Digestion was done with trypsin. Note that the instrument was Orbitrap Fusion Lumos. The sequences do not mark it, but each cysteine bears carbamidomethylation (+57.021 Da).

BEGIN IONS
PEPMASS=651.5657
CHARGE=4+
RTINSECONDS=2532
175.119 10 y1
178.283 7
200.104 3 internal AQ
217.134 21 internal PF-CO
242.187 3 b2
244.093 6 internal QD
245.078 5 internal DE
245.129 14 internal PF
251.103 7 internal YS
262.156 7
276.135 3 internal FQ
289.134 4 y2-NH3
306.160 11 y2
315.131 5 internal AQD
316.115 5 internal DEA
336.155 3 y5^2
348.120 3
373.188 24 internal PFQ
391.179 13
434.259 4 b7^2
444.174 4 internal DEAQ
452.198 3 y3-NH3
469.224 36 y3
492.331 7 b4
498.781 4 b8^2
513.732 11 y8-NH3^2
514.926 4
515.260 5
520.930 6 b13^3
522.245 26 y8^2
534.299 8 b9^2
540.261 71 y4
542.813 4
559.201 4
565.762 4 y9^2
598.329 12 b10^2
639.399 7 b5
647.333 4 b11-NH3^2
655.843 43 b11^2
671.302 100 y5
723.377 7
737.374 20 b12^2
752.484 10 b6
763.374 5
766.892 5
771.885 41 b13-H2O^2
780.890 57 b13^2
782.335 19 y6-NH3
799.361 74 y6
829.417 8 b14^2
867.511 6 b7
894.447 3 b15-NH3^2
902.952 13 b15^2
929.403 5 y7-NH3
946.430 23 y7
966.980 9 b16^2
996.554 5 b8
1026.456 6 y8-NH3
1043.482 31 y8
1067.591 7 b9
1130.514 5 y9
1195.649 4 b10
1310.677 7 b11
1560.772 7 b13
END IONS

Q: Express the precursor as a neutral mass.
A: In daltons, 2602.234, from (m/z − 1.00728) × 4.

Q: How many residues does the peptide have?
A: The peptide has 21 residues.

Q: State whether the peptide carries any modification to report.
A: No.

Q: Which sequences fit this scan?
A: IKHLFIDEAQDYSPFQMAYMR - 0.99

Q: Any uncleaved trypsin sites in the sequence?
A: 1 (after K2).

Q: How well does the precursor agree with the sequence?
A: m/z (calc) = 651.5660; error = -0.4 ppm.

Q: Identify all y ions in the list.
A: y1, y2, y3, y4, y5, y6, y7, y8 and y9.

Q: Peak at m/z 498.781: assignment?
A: The ion at m/z 498.781 is b8^2, corresponding to the first 8 residues (IKHLFIDE), charge 2+.